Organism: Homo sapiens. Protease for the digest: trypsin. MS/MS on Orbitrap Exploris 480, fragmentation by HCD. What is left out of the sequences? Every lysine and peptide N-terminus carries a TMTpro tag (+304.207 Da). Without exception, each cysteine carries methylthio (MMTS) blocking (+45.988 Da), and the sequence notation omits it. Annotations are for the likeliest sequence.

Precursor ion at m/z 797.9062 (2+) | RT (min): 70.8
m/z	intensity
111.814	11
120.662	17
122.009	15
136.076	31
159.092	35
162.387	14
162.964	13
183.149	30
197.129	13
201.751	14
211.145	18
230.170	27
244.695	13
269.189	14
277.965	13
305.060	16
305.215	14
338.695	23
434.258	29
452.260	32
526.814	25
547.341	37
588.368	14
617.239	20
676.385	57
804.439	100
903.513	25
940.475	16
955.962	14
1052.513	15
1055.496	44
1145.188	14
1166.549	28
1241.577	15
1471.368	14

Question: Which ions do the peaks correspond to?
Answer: {"434.26": "b_1", "547.34": "b_2", "676.39": "b_3", "804.44": "b_4", "903.51": "b_5", "1052.51": "b_6", "1166.55": "b_7", "305.22": "intact tag"}

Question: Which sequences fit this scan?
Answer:
1. ELEQVCNPIIS, probability 0.99

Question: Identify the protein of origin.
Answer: Heat shock 70 kDa protein 1A (HSPA1A, P0DMV8), residues 598 to 608.

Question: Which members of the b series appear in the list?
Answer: b1, b2, b3, b4, b5, b6 and b7.

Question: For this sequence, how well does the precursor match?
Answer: Calculation gives m/z 797.9106, hence an error of -5.6 ppm.

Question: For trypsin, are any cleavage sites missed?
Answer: Count: 0.